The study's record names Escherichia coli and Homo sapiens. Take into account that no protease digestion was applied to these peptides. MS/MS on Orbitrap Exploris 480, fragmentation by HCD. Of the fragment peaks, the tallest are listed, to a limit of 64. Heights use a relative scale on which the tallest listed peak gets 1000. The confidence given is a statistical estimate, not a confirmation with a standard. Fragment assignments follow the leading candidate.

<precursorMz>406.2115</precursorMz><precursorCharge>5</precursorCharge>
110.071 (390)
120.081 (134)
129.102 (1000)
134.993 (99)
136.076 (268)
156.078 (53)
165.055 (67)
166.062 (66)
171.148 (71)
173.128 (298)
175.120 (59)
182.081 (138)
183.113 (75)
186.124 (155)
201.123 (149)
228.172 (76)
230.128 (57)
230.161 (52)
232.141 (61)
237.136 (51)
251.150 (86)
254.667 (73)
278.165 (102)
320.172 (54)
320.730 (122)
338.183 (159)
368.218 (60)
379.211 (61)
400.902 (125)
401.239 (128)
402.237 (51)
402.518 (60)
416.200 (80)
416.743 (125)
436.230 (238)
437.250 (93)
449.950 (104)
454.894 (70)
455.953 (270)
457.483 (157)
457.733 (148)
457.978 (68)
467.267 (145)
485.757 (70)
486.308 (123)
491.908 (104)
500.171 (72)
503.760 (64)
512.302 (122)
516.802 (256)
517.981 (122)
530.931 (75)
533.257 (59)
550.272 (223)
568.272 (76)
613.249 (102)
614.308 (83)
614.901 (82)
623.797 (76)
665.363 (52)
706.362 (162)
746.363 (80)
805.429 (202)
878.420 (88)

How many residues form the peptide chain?
Peptide length = 18 residues.

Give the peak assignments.
182.081 y1
878.420 y8
503.760 y9^2
568.272 y10^2
454.894 y12^3
746.363 y13^2
530.931 y14^3
201.123 b2
338.183 b3
437.250 b4
665.363 b6
623.797 y11-NH3^2
183.113 b2-H2O
320.172 b3-H2O
173.128 a2
110.071 imm H
136.076 imm Y

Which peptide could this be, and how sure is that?
SIHVVEVQEKSSGRTAHY, 0.99
Probable co-eluting peptide: GKVKVGVNGFGR (3+), giving y1 175.120, b2 186.124, y2 232.141, y3 379.211, y4 436.230, y5 550.272, y7 706.362, y8 805.429